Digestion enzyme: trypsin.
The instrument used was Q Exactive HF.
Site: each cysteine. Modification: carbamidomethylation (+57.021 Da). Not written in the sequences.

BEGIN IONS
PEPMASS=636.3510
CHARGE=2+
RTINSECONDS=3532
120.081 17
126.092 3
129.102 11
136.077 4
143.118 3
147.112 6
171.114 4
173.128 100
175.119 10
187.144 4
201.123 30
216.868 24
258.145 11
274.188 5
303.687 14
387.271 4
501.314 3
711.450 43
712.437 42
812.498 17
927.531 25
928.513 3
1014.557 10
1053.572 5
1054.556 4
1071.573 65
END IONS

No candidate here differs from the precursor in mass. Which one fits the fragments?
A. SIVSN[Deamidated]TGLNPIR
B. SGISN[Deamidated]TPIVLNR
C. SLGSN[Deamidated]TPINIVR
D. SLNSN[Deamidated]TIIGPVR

C, i.e. SLGSN[Deamidated]TPINIVR.

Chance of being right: 99%
Annotated peaks: 143.118 = int. LG-CO | 171.114 = int. LG | 173.128 = a2 | 175.119 = y1 | 201.123 = b2 | 258.145 = b3 | 274.188 = y2 | 387.271 = y3 | 501.314 = y4 | 711.450 = y6 | 812.498 = y7 | 927.531 = y8 | 1014.557 = y9 | 1053.572 = y10-H2O | 1054.556 = y10-NH3 | 1071.573 = y10